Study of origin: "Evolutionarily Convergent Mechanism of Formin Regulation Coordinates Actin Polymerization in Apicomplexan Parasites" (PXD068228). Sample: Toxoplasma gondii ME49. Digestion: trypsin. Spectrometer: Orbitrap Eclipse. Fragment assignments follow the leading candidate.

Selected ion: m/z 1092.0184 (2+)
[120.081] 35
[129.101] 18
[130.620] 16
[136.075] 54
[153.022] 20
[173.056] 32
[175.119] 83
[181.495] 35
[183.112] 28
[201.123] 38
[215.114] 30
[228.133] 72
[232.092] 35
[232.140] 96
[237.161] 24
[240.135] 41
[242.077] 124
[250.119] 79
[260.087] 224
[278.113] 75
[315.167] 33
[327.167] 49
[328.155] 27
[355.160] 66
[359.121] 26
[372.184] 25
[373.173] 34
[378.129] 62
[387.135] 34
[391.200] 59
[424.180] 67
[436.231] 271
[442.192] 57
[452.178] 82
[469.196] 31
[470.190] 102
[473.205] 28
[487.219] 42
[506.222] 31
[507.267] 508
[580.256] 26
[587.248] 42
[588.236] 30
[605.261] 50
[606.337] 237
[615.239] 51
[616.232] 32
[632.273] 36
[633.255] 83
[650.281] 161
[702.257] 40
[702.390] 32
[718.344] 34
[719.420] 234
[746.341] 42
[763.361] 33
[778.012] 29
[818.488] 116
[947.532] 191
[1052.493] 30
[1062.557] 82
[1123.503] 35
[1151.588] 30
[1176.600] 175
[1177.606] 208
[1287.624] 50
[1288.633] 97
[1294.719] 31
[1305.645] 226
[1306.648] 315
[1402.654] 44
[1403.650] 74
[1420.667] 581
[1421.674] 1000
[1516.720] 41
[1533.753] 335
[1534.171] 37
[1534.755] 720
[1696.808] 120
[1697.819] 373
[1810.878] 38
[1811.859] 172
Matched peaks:
| m/z | ion |
|---|---|
| 175.119 | y1 |
| 232.140 | y2 |
| 436.231 | y4 |
| 507.267 | y5 |
| 606.337 | y6 |
| 719.420 | y7 |
| 818.488 | y8 |
| 947.532 | y9 |
| 1062.557 | y10 |
| 1176.600 | y11 |
| 1305.645 | y12 |
| 1420.667 | y13 |
| 1533.753 | y14 |
| 1696.808 | y15 |
| 173.056 | b2 |
| 260.087 | b3 |
| 373.173 | b4 |
| 487.219 | b5 |
| 650.281 | b6 |
| 763.361 | b7 |
| 215.114 | y2-NH3 |
| 702.390 | y7-NH3 |
| 1287.624 | y12-H2O |
| 1402.654 | y13-H2O |
| 1403.650 | y13-NH3 |
| 1516.720 | y14-NH3 |
| 242.077 | b3-H2O |
| 355.160 | b4-H2O |
| 470.190 | b5-NH3 |
| 632.273 | b6-H2O |
| 633.255 | b6-NH3 |
| 746.341 | b7-NH3 |
| 232.092 | a3 |
| 183.112 | internal SL-H2O |
| 201.123 | internal SL |
| 228.133 | internal LN |
| 250.119 | internal NY-CO |
| 278.113 | internal NY |
| 315.167 | internal SLN |
| 359.121 | internal DEN |
| 391.200 | internal LNY |
| 506.222 | internal NYID |
| 120.081 | imm. F |
| 136.075 | imm. Y |
| 1177.606 | y11 M+1 |
| 1306.648 | y12 M+1 |
| 1421.674 | y13 M+1 |
Proposed peptide: DGSLNYIDENDEVLVAGFGR
Certainty: 0.99
Modifications: none
Share of listed intensity explained: 72%
Species: Toxoplasma gondii
Stretches of unproven order: D1-G2, G17-F18